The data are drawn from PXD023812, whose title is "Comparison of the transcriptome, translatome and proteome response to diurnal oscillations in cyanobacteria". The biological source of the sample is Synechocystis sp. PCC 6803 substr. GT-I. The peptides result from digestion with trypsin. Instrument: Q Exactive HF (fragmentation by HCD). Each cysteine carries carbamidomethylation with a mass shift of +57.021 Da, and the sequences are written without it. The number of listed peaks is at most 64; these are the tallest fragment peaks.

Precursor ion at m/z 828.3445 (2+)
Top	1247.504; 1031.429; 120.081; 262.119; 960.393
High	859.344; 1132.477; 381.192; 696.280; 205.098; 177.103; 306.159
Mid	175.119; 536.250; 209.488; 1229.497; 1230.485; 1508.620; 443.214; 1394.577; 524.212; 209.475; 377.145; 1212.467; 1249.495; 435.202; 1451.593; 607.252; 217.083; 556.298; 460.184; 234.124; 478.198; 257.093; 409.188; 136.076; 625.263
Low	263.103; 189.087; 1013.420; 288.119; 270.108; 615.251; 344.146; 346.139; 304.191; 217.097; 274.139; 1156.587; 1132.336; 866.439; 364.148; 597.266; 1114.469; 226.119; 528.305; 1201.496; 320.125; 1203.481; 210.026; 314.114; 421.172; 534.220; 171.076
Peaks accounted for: 175.12 [y1 +R], 306.16 [y2 +M], 435.20 [y3 +E], 536.25 [y4 +T], 696.28 [y5 +C], 859.34 [y6 +Y], 1031.43 [y8 +AT], 1132.48 [y9 +T], 1247.50 [y10 +N(deam)], 1394.58 [y11 +F], 1451.59 [y12 +G], 1508.62 [y13 +G], 205.10 [b2 +FG], 262.12 [b3 +G], 409.19 [b4 +F], 524.21 [b5 +N(deam)], 625.26 [b6 +T], 1013.42 [y8-H2O], 1114.47 [y9-H2O], 1229.50 [y10-H2O], 1230.49 [y10-NH3], 615.25 [y10-H2O^2], 607.25 [b6-H2O], 1203.48 [b11-H2O], 177.10 [a2], 234.12 [a3], 381.19 [a4], 597.27 [a6], 189.09 [int N(deam)T-CO], 217.08 [int N(deam)T], 263.10 [int FN(deam)], 270.11 [int N(deam)TA-H2O], 274.14 [int TAT], 288.12 [int N(deam)TA], 320.13 [int GFN(deam)], 346.14 [int FN(deam)T-H2O], 364.15 [int FN(deam)T], 377.15 [int GGFN(deam)], 421.17 [int GFN(deam)T], 120.08 [immonium F], 136.08 [immonium Y]
Putative peptide: FGGFN(deam)TATYCTEMR
Probability correct: 99%
Modified residues: deamidation on N5
Formula: C71H102N18O24S2
Theoretical neutral mass: 1654.6756 Da
Cleavages seen: 12 of 13
Protein: Chromophore lyase CpcS/CpeS 2 (cpcS2, P73092)
Location: 158-171
Organism: Synechocystis sp.